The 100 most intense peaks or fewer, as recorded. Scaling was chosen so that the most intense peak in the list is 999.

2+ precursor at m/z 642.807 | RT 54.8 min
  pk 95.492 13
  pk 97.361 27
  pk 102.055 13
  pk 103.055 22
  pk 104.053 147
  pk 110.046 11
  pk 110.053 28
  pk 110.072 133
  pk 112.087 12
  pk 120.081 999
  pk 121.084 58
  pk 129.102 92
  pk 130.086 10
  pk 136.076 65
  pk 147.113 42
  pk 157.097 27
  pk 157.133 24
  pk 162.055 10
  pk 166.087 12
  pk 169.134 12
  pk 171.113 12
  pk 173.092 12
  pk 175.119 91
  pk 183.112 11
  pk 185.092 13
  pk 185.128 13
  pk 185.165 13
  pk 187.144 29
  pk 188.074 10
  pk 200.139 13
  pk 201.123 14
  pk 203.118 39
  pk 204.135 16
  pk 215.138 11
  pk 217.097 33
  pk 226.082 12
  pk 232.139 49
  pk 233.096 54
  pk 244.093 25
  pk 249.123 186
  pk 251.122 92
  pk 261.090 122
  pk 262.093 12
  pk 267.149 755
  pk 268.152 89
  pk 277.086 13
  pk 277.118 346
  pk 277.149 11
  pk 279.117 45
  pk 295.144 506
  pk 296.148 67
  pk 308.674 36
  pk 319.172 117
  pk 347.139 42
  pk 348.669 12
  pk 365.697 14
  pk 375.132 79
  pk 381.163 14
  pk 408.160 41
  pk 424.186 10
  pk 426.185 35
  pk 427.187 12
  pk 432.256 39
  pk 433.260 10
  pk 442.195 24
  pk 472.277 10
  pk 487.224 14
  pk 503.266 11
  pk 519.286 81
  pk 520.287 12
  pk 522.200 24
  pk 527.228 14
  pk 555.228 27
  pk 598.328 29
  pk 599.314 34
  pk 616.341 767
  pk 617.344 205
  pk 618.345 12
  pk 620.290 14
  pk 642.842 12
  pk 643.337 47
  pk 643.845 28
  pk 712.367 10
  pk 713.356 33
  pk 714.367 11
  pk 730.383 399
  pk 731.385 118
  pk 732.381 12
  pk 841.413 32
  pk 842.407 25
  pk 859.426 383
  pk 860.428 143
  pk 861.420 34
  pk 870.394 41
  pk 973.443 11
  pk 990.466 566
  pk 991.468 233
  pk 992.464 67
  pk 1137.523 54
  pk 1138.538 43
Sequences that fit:
1) FFMENPSLSGR, probability 0.99
Calculated monoisotopic mass: 1283.5969 Da; Share of listed intensity explained: 80%; Backbone bonds with an ion: 9 of 10; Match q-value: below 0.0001; Neutral mass: 1283.599 Da; Order taken from the database: none
Ion assignments: 175.119 = y1; 232.139 = y2; 319.172 = y3; 432.256 = y4; 519.286 = y5; 616.341 = y6; 308.674 = y6 2+; 730.383 = y7; 365.697 = y7 2+; 859.426 = y8; 990.466 = y9; 295.144 = b2; 426.185 = b3; 555.228 = b4; 598.328 = y6-H2O; 599.314 = y6-NH3; 712.367 = y7-H2O; 713.356 = y7-NH3; 841.413 = y8-H2O; 973.443 = y9-NH3; 487.224 = y9-NH3 2+; 267.149 = a2; 527.228 = a4; 157.097 = int PS-CO; 183.112 = int SL-H2O; 185.092 = int PS; 201.123 = int SL; 226.082 = int EN-H2O; 233.096 = int ME-CO; 244.093 = int EN; 251.122 = int FM-CO; 261.090 = int ME; 279.117 = int FM; 375.132 = int MEN; 408.160 = int FME; 522.200 = int FMEN; 102.055 = Imm-E; 104.053 = Imm-M; 112.087 = Imm-R-NH3; 120.081 = Imm-F; 121.084 = Imm-F isotope; 262.093 = int ME isotope; 268.152 = a2 isotope; 296.148 = b2 isotope; 427.187 = b3 isotope; 433.260 = y4 isotope; 520.287 = y5 isotope; 617.344 = y6 isotope; 618.345 = y6 2nd isotope; 731.385 = y7 isotope; 860.428 = y8 isotope; 991.468 = y9 isotope; 992.464 = y9 2nd isotope

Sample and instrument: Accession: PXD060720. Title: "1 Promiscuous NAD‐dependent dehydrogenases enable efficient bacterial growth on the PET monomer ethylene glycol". The origin of the sample is Paracoccus denitrificans SD1. Recorded for this sample: material: cells. The digesting enzyme was trypsin. Spectra were recorded on Orbitrap Exploris 480 using HCD fragmentation.